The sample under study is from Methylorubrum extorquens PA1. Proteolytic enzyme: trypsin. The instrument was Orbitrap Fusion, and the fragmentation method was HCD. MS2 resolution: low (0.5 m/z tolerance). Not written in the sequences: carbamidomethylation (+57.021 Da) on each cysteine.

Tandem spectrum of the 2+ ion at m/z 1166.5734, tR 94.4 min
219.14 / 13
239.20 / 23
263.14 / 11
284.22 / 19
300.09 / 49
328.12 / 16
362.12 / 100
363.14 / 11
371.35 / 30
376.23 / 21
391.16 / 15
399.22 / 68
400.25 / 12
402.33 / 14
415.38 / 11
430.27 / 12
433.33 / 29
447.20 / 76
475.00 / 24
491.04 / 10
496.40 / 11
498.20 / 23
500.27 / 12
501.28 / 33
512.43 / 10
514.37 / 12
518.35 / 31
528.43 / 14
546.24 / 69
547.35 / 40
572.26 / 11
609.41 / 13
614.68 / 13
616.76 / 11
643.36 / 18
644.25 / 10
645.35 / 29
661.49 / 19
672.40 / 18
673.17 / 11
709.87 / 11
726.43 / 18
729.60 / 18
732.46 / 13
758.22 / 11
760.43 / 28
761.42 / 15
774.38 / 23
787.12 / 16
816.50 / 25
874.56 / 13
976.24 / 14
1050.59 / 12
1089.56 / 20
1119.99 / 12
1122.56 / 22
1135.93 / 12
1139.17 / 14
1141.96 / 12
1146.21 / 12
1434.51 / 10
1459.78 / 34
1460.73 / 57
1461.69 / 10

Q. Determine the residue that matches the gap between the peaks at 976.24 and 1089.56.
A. The two peaks differ by 113.32; this matches leucine or isoleucine (L/I), residue mass 113.08.

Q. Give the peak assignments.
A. 391.16 is y3, 672.40 is y6, 729.60 is y7, 816.50 is y8, 976.24 is y9, 1089.56 is y10, 1459.78 is y14, 787.12 is y15 2+, 362.12 is b3, 546.24 is b5, 645.35 is b6, 760.43 is b7, 528.43 is b5-H2O, 219.14 is a2, 447.20 is a4, 518.35 is a5, 732.46 is a7, 363.14 is b3 isotope, 761.42 is b7 isotope

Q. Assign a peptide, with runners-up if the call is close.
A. VFDLAVDLPTGDICSGPALDEK, probability 0.99

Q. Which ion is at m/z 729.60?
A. m/z 729.60 = y7; the last 7 residues (GPALDEK), charge 1+.

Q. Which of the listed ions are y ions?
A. y3, y6, y7, y8, y9, y10, y14 and y15.